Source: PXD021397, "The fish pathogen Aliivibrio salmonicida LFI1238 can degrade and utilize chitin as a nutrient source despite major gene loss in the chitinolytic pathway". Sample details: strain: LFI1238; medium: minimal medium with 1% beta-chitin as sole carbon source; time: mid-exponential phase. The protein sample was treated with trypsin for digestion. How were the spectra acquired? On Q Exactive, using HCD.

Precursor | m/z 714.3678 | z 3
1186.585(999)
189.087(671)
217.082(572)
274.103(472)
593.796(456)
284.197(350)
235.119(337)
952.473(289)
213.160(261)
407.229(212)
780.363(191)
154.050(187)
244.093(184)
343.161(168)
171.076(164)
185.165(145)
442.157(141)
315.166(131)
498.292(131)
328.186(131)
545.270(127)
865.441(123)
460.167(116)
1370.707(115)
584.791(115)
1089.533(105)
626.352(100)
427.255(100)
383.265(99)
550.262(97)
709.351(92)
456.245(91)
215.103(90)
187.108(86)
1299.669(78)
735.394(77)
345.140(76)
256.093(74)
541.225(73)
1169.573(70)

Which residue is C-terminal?
Lysine [K].

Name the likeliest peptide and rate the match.
#1 SEGADVIVAIPHSGVSTNPYK - confident, 99%

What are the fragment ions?
VI-CO internal 185.165, VS internal 187.108, a2 189.087, VI internal 213.160, DV internal 215.103, b2 217.082, PH internal 235.119, GAD internal 244.093, b3-H2O 256.093, b3 274.103, IVA internal 284.197, DVI internal 328.186, GADV internal 343.161, b4 345.140, VIVA internal 383.265, y3 407.229, DVIV internal 427.255, b5-H2O 442.157, b5 460.167, b6-H2O 541.225, y10++ 545.270, y11-H2O++ 584.791, y11++ 593.796, y6 709.351, y14++ 735.394, y8 865.441, y9 952.473, y10 1089.533, y11 1186.585, y12 1299.669, y13 1370.707

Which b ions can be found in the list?
b2, b3, b4 and b5.

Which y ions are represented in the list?
y3, y6, y8, y9, y10, y11, y12, y13 and y14.

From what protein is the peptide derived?
2',3'-cyclic-nucleotide 2'-phosphodiesterase/3'-nucleotidase (cpdB, B6ELP1), residues 227 to 247.